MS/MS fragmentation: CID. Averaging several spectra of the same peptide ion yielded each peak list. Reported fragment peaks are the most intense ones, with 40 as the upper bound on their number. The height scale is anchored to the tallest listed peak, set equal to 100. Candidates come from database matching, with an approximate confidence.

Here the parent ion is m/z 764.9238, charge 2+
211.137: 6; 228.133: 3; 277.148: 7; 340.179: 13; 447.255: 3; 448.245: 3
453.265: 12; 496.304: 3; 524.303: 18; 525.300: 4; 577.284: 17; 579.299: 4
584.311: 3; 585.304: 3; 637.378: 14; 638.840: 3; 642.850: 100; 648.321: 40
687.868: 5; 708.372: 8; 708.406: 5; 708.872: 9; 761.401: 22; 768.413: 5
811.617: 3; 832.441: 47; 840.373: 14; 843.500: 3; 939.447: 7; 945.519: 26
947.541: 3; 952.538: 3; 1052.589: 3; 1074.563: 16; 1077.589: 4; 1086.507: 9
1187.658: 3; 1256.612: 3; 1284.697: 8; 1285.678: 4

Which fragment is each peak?
internal PL 211.137, internal PLE 340.179, y4 448.245, internal PLEL 453.265, internal PLELA 524.303, internal PLELA 13C 525.300, y5 577.284, internal PLELAI 637.378, y12^2 642.850, y6 648.321, y13^2 708.372, y13^2 13C 708.872, y7 761.401, b7 768.413, y8 832.441, y9 945.519, b9 952.538, y10 1074.563, y12 1284.697

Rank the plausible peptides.
LMPLELAIAESVSR
Estimated confidence: 99%
Could also be: -

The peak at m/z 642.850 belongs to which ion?
mz=642.850; ion=y12^2; description=the last 12 residues (PLELAIAESVSR), charge 2+

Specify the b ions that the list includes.
b7 and b9.

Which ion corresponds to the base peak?
mz=642.850; ion=y12^2; description=the last 12 residues (PLELAIAESVSR), charge 2+

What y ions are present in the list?
y4, y5, y6, y7, y8, y9, y10, y12 and y13.